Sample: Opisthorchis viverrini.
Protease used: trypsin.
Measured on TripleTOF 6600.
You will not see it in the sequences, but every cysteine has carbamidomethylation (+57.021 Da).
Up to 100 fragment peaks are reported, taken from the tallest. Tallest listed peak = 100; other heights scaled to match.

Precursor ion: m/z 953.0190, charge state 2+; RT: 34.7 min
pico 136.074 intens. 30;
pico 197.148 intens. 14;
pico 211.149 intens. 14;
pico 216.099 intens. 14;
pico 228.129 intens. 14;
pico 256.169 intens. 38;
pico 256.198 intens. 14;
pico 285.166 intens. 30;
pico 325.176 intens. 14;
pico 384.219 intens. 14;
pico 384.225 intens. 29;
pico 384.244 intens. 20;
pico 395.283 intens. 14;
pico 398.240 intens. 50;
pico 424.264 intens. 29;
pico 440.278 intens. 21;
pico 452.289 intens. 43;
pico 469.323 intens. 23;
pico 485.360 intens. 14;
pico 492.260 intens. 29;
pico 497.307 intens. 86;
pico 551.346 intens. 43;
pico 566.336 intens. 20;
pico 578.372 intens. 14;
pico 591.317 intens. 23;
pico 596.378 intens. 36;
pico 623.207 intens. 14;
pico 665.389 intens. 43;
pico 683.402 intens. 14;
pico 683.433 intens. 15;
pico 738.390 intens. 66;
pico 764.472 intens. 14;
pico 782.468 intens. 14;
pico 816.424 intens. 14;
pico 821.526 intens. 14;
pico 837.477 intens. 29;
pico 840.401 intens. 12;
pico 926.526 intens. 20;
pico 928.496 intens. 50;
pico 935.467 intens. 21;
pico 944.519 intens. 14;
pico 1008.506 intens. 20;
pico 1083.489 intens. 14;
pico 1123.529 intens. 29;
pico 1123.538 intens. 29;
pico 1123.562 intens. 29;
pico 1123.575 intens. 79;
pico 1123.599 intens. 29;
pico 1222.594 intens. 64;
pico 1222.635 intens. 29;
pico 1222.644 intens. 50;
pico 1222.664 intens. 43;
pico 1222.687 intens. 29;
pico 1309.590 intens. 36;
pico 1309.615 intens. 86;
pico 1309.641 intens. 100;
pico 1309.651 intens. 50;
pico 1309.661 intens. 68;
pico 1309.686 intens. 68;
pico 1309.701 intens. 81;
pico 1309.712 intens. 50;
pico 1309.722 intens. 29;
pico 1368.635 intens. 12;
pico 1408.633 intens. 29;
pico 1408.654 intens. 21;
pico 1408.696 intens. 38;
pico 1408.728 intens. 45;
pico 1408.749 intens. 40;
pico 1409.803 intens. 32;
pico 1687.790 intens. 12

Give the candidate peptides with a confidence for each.
VGVQLVSVDNGVFVSMVR
Est. probability: 99%

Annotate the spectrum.
b3 = 256.169, b4 = 384.225, int. GVQL = 398.240, y4 = 492.260, b5 = 497.307, b6-H2O = 578.372, y5 = 591.317, b6 = 596.378, b7-H2O = 665.389, b7 = 683.402, y6 = 738.390, b8-H2O = 764.472, b8 = 782.468, y15-H2O 2+ = 816.424, y7 = 837.477, parent-NH3 2+ = 944.519, y9 = 1008.506, y10 = 1123.562, y11 = 1222.635, y12 = 1309.661, y13 = 1408.728

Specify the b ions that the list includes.
b3, b4, b5, b6, b7 and b8.

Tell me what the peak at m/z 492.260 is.
Assignment for m/z 492.260: y4, i.e. the last 4 residues (SMVR), charge 1+.